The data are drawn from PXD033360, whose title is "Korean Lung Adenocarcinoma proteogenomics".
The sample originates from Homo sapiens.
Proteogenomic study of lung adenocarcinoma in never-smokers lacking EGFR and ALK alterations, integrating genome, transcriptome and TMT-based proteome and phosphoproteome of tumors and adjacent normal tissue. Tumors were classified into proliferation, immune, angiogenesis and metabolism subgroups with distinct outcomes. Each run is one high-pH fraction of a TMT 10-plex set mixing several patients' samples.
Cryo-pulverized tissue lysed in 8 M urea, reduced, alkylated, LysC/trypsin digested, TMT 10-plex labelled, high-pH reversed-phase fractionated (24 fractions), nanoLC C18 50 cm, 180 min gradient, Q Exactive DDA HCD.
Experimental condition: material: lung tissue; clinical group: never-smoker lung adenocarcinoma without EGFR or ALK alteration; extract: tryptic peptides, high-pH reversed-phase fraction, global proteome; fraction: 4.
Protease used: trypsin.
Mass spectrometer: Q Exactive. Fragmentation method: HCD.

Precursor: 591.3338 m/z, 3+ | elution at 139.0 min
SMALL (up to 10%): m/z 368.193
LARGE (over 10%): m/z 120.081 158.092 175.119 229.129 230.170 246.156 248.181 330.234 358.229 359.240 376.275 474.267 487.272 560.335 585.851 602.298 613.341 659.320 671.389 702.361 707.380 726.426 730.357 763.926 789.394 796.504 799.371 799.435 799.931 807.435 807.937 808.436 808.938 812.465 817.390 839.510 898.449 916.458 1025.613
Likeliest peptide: [TMT6plex]-QEN[Deamidated]GASVILRDIAR
Posterior probability: 0.99
Close rivals: nothing close
Mass error: +0.3 ppm
Explained intensity: 83%
Bond coverage: 11 of 13
Ions assigned: 175.119 y1, 359.240 y3, 585.851 y11++, 230.170 cleaved tag, 707.380 b11++, 602.298 b3, 817.390 b6, 659.320 b4, 726.426 y6-NH3, 730.357 b5, 839.510 y7-NH3, 799.371 b6-H2O, 358.229 b1, 474.267 y4, 158.092 y1-NH3, 916.458 b7, 613.341 y5-NH3, 487.272 b2, 1025.613 y9-NH3, 330.234 a1, 799.931 b13++ 13C, 702.361 a5, 229.129 y2-NH3, 246.156 y2, 898.449 b7-H2O, 763.926 b12++, 799.435 b13++, 789.394 a6